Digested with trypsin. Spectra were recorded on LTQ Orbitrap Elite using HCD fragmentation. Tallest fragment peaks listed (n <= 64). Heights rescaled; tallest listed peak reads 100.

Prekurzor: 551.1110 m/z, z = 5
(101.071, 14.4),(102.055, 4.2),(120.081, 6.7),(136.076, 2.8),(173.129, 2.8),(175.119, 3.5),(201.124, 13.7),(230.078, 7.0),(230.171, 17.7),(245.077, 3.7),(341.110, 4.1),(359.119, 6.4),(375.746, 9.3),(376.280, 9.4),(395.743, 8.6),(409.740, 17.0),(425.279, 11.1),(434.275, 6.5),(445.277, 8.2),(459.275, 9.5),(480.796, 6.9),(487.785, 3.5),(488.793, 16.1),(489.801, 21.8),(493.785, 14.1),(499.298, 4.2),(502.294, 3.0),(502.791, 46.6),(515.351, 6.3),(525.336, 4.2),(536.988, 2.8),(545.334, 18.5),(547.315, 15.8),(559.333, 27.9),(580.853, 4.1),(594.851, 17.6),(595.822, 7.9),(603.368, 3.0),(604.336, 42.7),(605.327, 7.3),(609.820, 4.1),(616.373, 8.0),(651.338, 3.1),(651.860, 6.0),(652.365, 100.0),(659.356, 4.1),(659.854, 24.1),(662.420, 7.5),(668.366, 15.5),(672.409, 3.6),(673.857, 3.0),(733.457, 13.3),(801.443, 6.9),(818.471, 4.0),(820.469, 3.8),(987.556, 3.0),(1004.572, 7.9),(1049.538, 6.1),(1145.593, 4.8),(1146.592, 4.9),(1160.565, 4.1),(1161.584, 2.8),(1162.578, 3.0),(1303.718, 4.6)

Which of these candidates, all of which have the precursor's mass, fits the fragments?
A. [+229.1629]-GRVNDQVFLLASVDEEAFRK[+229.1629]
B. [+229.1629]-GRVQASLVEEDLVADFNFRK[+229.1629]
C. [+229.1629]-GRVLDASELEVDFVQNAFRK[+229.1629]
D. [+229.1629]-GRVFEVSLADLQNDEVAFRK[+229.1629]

Option D, [+229.1629]-GRVFEVSLADLQNDEVAFRK[+229.1629]. Matches (b and y ions) = 2 for A, 1 for B, 2 for C and 16 for D.

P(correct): 99%
Interpreted peaks:
m/z 101.071: Imm-Q
m/z 102.055: Imm-E
m/z 120.081: Imm-F
m/z 173.129: int(SL-28)
m/z 201.124: int(SL)
m/z 230.078: int(ND)
m/z 230.171: whole tag
m/z 245.077: int(DE)
m/z 341.110: int(NDE-18)
m/z 359.119: int(NDE)
m/z 375.746: y4^2
m/z 376.280: y1
m/z 409.740: b5^2
m/z 425.279: y5^2
m/z 459.275: b6^2
m/z 480.796: y6-18^2
m/z 489.801: y6^2
m/z 493.785: b7-18^2
m/z 502.791: b7^2
m/z 515.351: y2-17
m/z 525.336: b3-17
m/z 547.315: y7^2
m/z 559.333: b8^2
m/z 594.851: b9^2
m/z 595.822: y8-17^2
m/z 604.336: y8^2
m/z 652.365: b10^2
m/z 659.356: y9-18^2
m/z 659.854: y9-17^2
m/z 662.420: y3-17
m/z 668.366: y9^2
m/z 672.409: b4-17
m/z 733.457: y4-17
m/z 801.443: b5-17
m/z 818.471: b5
m/z 987.556: b7-17
m/z 1004.572: b7
m/z 1303.718: b10